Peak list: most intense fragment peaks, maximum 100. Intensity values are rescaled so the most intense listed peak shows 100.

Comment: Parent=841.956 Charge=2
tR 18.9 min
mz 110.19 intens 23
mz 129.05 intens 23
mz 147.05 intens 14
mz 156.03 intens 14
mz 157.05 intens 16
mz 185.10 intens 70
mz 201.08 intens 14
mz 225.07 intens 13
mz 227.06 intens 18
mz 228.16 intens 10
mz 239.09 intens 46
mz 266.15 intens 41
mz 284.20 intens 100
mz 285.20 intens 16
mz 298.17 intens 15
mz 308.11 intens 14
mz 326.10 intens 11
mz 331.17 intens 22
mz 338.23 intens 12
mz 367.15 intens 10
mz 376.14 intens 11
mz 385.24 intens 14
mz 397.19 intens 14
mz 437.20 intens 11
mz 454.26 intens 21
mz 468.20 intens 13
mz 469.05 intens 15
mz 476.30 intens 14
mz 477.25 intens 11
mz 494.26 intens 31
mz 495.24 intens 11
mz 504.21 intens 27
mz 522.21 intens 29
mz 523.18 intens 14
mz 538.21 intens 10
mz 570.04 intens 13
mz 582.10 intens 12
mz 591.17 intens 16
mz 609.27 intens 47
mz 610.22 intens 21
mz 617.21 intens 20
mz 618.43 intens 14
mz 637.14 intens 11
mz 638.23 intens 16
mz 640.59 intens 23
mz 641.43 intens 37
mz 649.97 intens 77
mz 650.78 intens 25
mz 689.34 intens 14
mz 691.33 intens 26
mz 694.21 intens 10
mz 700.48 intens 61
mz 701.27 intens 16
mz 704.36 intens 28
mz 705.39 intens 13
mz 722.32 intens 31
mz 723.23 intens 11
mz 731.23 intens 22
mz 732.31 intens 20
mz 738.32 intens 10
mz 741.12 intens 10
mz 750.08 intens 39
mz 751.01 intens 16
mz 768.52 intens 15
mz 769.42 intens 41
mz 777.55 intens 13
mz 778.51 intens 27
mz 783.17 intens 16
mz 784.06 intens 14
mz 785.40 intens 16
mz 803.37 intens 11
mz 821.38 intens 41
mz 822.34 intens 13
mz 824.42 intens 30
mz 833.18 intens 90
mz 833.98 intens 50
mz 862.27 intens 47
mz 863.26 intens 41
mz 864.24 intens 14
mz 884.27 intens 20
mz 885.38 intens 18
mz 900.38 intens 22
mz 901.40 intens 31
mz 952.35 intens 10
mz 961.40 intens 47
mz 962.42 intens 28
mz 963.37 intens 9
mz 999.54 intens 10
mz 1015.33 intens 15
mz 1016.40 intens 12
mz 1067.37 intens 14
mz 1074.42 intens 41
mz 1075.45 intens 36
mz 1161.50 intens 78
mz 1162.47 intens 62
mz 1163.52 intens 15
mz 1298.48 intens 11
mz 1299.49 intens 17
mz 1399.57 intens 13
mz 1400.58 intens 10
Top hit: LAVTHSLVMNYGLHK - firm
Modifications: none
Calculated mass: 1681.8974 Da
Share of listed intensity explained: 55%
Bonds covered: 12 of 14
Taxon: Drosophila melanogaster
Order taken from the database: V3-T4, L13-H14
Assigned peaks: {"y(1)-H2O": 129.05, "y(1)": 147.05, "a(2)": 157.05, "b(2)": 185.10, "b(3)-H2O or y(2)-H2O": 266.15, "b(3) or y(2)": 284.20, "b(4)-H2O": 367.15, "b(4)": 385.24, "y(3)": 397.19, "y(4)-NH3": 437.20, "y(4)": 454.26, "a(5)": 494.26, "b(5)-H2O": 504.21, "b(5)": 522.21, "b(6)-H2O": 591.17, "b(6)": 609.27, "b(6) M+1": 610.22, "y(5)": 617.21, "y(11)²⁺": 649.97, "y(12)²⁺ or b(13)²⁺": 700.48, "b(7)-H2O": 704.36, "b(7)-H2O M+1": 705.39, "b(7)": 722.32, "b(7) M+1": 723.23, "y(6)": 731.23, "y(13)²⁺": 750.08, "y(14)²⁺": 785.40, "b(8)-H2O": 803.37, "b(8)": 821.38, "b(8) M+1": 822.34, "precursor-H2O²⁺": 833.18, "y(7)": 862.27, "b(9)": 952.35, "y(8)": 961.40, "y(8) M+1": 962.42, "y(9)": 1074.42, "y(10)": 1161.50, "y(10) M+1": 1162.47, "y(11)": 1298.48, "y(12) or b(13)": 1399.57}

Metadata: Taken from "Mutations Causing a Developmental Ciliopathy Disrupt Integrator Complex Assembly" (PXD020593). The study covers Drosophila melanogaster and Homo sapiens. enzyme=trypsin. Mass spectrometer used: Orbitrap Fusion. Low-resolution MS/MS; allow 0.5 m/z on fragment masses.